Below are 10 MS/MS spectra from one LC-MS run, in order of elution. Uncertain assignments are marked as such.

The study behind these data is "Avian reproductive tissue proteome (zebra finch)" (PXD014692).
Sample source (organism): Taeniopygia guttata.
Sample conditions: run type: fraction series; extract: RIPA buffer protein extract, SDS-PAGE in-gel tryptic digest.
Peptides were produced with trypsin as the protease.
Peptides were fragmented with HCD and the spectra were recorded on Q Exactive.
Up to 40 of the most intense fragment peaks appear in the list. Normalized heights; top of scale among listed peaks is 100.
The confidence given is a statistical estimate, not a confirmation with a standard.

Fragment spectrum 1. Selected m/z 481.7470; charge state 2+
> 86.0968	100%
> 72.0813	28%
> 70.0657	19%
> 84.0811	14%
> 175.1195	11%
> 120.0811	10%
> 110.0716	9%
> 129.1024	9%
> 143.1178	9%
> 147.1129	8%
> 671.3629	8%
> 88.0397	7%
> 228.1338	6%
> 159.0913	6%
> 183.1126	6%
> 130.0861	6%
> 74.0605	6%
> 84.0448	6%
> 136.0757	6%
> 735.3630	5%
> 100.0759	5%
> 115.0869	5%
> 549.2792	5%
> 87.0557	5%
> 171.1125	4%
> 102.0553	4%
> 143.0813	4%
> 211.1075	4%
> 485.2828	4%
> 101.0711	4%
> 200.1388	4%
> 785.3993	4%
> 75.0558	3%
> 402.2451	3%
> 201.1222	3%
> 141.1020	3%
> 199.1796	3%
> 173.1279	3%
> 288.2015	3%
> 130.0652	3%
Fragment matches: y1 +R (175.1195) | y2 +L (288.2015) | y3 +N (402.2451) | y4 +M[+15.9949] (549.2792) | y5 +W (735.3630) | b2 +LN (228.1338) | y4-CH4SO (485.2828) | y5-CH4SO (671.3629) | y6-CH4SO (785.3993) | b2-NH3 (211.1075) | a2 (200.1388) | imm(L/I) (86.0968) | imm(N) (87.0557) | imm(W) (159.0913)
Interpretation: LNWM[+15.9949]NLR, high, 85% or none of these, very low, 15%
Residues the ladder does not order: L1-N2

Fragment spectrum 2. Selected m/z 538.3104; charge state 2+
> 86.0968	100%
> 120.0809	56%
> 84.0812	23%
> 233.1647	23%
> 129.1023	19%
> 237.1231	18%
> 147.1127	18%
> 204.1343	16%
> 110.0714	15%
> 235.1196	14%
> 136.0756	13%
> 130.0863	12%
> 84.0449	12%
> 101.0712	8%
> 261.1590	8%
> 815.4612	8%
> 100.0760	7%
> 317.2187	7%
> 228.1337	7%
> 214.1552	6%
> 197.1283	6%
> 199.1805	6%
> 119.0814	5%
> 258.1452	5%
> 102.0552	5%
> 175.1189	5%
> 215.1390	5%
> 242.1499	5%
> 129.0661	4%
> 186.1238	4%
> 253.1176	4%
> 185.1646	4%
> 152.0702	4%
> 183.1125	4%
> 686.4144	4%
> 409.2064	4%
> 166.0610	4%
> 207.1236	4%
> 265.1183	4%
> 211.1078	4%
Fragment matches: y1 +K (147.1127) | y6 (686.4144) | y7 +E (815.4612) | b2 +FL (261.1590) | y1-H2O (129.1023) | y1-NH3 (130.0863) | y2-NH3 (258.1452) | a2 (233.1647) | int LN (228.1337) | imm(E-H2O) (84.0449) | imm(K-NH3) (84.0812) | imm(L/I) (86.0968) | imm(Q) (101.0712) | imm(E) (102.0552) | imm(F) (120.0809)
Interpretation: FLELNLAQK, low, 55% or none of these, low, 45%

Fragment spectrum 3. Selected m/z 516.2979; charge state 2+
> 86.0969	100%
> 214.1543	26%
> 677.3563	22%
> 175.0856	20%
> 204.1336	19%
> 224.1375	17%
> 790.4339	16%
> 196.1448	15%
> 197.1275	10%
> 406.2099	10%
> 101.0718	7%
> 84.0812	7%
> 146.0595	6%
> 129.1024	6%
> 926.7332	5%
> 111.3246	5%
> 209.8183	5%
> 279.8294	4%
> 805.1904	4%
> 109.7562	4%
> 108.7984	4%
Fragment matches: no ion series assigned
Interpretation: none found

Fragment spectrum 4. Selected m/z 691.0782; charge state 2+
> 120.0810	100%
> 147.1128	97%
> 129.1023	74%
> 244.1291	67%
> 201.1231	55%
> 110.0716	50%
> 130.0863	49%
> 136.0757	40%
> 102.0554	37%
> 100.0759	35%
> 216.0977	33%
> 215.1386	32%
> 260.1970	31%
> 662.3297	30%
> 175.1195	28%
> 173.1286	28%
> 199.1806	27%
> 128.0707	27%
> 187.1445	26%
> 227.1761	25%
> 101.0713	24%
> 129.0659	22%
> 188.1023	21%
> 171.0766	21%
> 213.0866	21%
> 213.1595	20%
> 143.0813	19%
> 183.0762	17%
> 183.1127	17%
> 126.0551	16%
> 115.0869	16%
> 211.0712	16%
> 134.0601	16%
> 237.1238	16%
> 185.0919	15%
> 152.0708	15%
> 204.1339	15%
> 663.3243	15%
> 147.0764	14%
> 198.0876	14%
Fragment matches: no ion series assigned
Interpretation: unassigned

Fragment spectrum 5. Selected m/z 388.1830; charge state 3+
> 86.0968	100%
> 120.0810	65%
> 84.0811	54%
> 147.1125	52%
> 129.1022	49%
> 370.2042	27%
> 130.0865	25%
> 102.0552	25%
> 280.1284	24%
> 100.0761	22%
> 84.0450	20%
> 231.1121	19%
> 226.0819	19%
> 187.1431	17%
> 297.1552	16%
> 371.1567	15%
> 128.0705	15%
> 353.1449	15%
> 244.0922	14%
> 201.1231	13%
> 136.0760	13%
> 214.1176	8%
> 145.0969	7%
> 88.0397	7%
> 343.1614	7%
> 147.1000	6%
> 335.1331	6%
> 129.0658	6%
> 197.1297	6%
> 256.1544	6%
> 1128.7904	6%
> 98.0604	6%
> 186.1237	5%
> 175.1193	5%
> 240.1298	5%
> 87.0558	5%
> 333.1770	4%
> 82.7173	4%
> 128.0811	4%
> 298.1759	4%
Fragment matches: no ion series assigned
Interpretation: unidentified

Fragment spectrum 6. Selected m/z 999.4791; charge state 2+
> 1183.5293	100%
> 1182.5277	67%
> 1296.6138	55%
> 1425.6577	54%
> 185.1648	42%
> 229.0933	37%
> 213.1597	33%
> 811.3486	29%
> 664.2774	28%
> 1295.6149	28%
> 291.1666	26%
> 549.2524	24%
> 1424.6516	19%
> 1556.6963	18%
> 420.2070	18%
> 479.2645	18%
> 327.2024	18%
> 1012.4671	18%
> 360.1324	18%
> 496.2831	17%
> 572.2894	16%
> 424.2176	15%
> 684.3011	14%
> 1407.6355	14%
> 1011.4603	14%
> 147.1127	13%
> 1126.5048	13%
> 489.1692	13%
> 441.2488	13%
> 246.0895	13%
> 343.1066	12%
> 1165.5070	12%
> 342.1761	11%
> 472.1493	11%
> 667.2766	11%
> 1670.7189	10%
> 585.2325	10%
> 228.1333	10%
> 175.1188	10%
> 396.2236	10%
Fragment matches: no ion series assigned
Interpretation: unidentified

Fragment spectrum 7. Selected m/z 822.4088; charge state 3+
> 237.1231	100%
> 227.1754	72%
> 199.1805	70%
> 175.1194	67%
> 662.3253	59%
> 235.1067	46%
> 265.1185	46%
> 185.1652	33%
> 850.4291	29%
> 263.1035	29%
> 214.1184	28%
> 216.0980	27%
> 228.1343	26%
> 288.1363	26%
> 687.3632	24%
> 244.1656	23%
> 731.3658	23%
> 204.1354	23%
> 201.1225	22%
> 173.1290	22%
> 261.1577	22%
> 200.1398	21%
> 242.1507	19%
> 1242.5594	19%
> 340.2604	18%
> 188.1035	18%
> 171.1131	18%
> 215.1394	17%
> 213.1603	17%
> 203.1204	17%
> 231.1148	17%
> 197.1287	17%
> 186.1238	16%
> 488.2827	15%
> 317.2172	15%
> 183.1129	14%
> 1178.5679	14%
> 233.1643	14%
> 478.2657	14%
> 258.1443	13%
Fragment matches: no ion series assigned
Interpretation: unidentified

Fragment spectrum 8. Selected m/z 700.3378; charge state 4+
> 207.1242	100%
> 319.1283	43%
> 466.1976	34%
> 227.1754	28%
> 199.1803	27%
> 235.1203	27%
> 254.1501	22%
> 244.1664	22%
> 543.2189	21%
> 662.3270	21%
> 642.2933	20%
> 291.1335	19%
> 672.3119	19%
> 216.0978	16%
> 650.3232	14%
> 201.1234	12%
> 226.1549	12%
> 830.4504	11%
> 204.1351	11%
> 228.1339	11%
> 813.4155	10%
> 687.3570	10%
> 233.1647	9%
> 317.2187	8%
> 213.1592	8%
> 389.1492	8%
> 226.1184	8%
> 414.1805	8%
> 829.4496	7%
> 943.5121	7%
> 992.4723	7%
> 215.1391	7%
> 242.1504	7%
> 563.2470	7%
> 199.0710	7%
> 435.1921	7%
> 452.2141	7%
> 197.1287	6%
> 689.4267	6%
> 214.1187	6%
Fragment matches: no ion series assigned
Interpretation: unknown

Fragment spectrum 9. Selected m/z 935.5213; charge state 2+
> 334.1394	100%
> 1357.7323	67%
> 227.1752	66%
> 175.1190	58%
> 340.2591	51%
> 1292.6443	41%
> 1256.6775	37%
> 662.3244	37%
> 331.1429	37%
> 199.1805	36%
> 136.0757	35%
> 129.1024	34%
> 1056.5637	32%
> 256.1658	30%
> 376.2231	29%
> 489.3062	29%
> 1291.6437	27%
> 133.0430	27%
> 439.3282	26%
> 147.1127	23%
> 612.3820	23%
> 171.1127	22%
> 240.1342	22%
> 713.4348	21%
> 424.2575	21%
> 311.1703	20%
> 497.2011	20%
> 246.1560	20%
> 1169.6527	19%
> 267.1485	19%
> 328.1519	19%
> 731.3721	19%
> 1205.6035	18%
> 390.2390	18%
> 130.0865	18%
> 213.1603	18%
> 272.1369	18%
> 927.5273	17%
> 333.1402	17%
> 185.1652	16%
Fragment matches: no ion series assigned
Interpretation: no confident match

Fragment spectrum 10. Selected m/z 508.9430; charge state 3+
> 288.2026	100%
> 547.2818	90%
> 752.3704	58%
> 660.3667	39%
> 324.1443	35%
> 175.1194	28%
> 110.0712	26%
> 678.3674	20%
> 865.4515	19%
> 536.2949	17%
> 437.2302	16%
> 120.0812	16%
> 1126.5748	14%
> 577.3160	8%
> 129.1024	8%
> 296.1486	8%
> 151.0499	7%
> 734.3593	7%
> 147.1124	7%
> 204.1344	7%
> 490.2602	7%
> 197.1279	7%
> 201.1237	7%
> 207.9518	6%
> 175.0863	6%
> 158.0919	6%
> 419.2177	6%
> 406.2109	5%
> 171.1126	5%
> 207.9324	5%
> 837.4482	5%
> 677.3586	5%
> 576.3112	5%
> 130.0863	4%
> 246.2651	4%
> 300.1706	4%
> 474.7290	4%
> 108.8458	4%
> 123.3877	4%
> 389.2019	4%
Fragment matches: y1 +R (175.1194) | y2 +L (288.2026) | y4 +SD (490.2602) | y5 +G (547.2818) | y6 +L (660.3667) | b2 +HW (324.1443) | b3 +L (437.2302) | b4 +V (536.2949) | b6 +TD (752.3704) | b7 +I (865.4515) | y1-NH3 (158.0919) | b3-H2O (419.2177) | b6-H2O (734.3593) | a2 (296.1486) | int LG (171.1126) | int VT (201.1237) | int WL (300.1706) | imm(H) (110.0712)
Interpretation: HWLVTDILGSDLR, very high, 99%
Residues the ladder does not order: H1-W2, T5-D6, S10-D11